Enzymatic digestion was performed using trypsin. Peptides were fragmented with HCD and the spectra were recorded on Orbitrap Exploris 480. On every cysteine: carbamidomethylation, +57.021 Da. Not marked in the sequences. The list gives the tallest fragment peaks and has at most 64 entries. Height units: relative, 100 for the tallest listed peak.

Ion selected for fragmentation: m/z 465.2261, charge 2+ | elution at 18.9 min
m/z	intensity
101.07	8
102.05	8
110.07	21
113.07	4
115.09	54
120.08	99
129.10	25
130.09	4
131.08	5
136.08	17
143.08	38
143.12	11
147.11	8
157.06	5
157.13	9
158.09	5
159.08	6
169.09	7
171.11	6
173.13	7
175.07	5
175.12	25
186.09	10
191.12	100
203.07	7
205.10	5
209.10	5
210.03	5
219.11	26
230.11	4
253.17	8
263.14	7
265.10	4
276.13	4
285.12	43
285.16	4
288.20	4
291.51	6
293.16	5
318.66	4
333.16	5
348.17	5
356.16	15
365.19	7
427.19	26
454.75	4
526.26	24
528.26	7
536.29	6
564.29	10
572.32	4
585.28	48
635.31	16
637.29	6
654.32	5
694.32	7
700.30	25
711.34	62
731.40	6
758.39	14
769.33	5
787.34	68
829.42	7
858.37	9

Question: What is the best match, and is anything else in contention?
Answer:
#1 AFGQVAAHE, probability 99%

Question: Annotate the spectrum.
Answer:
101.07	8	Q immonium
102.05	8	E immonium
110.07	21	H immonium
113.07	4	none
115.09	54	int AA-CO
120.08	99	F immonium
129.10	25	none
130.09	4	none
131.08	5	none
136.08	17	none
143.08	38	int AA
143.12	11	int VA-CO
147.11	8	none
157.06	5	none
157.13	9	none
158.09	5	int GQ-CO
159.08	6	none
169.09	7	none
171.11	6	int VA
173.13	7	none
175.07	5	none
175.12	25	none
186.09	10	int GQ
191.12	100	a2
203.07	7	none
205.10	5	y4-H2O^2
209.10	5	int AH
210.03	5	none
219.11	26	b2
230.11	4	none
253.17	8	none
263.14	7	none
265.10	4	none
276.13	4	b3
285.12	43	y2
285.16	4	int GQV
288.20	4	none
291.51	6	none
293.16	5	none
318.66	4	y6-H2O^2
333.16	5	int FGQ
348.17	5	none
356.16	15	y3
365.19	7	none
427.19	26	y4
454.75	4	none
526.26	24	y5
528.26	7	none
536.29	6	none
564.29	10	none
572.32	4	none
585.28	48	none
635.31	16	none
637.29	6	y6-NH3
654.32	5	y6
694.32	7	y7-NH3
700.30	25	none
711.34	62	y7
731.40	6	none
758.39	14	none
769.33	5	none
787.34	68	none
829.42	7	none
858.37	9	none

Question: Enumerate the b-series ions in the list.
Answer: b2 and b3.

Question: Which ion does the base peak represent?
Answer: The signal at m/z 191.12 corresponds to a2, namely the first 2 residues (AF), charge 1+, minus CO.

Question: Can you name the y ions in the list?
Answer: y2, y3, y4, y5, y6 and y7.

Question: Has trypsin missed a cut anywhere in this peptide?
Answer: No, none.